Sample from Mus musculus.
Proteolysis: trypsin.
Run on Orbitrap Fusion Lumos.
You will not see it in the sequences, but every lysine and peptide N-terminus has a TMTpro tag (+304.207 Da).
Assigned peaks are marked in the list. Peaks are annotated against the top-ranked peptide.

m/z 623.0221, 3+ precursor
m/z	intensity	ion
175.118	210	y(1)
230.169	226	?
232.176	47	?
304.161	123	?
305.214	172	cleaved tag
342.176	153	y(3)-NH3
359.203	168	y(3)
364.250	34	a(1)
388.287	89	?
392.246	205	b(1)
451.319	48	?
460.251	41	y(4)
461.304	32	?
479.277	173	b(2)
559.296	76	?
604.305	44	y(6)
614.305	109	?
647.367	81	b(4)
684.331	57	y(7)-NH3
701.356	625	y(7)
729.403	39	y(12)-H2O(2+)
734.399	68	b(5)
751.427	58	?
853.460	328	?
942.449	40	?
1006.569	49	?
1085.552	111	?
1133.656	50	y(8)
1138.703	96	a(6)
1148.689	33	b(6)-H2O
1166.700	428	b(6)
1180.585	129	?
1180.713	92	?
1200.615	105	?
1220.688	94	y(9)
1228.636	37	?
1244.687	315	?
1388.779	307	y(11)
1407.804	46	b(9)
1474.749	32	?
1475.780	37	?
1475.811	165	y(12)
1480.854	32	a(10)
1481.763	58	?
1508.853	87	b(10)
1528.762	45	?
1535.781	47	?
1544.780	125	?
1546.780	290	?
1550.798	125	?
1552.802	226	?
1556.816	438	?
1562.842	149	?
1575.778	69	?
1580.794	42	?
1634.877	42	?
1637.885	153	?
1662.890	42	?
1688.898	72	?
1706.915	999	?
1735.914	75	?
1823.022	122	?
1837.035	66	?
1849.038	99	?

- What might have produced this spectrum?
  SSPASKPGSTPSR (confidence 0.99)

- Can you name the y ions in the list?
  y1, y3, y4, y6, y7, y8, y9, y11 and y12.

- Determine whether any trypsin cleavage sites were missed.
  None present.

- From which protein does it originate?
  Microtubule-associated protein RP/EB family member 2 (Mapre2, Q8R001), residues 207 to 219.

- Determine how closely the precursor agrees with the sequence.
  With a calculated m/z of 623.0225, the error comes to -0.6 ppm.